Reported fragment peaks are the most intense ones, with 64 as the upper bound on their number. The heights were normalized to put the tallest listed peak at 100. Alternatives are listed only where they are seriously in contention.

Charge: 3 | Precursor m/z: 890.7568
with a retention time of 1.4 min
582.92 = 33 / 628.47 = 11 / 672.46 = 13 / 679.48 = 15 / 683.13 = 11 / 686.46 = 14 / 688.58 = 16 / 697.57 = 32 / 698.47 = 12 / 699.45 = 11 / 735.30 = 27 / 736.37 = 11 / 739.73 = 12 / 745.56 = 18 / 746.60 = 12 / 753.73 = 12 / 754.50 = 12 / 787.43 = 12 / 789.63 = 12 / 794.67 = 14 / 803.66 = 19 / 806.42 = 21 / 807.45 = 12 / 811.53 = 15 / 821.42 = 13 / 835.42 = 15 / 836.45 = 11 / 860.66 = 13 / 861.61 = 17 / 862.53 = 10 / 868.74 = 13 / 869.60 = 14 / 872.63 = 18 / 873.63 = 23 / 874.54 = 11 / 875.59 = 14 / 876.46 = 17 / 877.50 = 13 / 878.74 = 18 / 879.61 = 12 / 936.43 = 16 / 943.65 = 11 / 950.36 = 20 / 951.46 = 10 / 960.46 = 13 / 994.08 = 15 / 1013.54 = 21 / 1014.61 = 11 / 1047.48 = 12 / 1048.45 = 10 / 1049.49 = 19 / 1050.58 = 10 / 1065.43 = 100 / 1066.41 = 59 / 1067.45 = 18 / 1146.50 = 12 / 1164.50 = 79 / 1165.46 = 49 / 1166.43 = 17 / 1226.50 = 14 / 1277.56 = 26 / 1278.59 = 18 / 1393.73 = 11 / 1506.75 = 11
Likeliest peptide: IEKDWYTLMNVIVN[Deamidated]GSASEADSAR (90%)
Molecular formula: C115H180N30O41S | Calculated monoisotopic mass: 2669.2643 Da | Error: -5.9 ppm | Matched intensity: 53% | Bond coverage: 10 of 23 | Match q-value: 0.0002 | Measured neutral mass: 2669.249 Da | Residues whose order the peaks leave open: I1-W5, M9-V11, G15-S16, S18-R24
Marked peaks: y12^2+ at 582.92, b5 at 672.46, b11^2+ at 697.57, y7 at 735.30, y7 iso1 at 736.37, b13^2+ at 803.66, y8 at 806.42, y8 iso1 at 807.45, y16^2+ at 811.53, b6 at 835.42, b7 at 936.43, y10 at 950.36, y10 iso1 at 951.46, b8 at 1049.49, b8 iso1 at 1050.58, y11 at 1065.43, y11 iso1 at 1066.41, y12 at 1164.50, y12 iso1 at 1165.46, y13 at 1277.56, y13 iso1 at 1278.59, b11 at 1393.73, b12 at 1506.75

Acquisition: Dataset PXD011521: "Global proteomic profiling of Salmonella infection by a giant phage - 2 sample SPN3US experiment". Digestion: trypsin. Spectrometer: LTQ Orbitrap Velos. Low-resolution MS/MS; allow 0.5 m/z on fragment masses.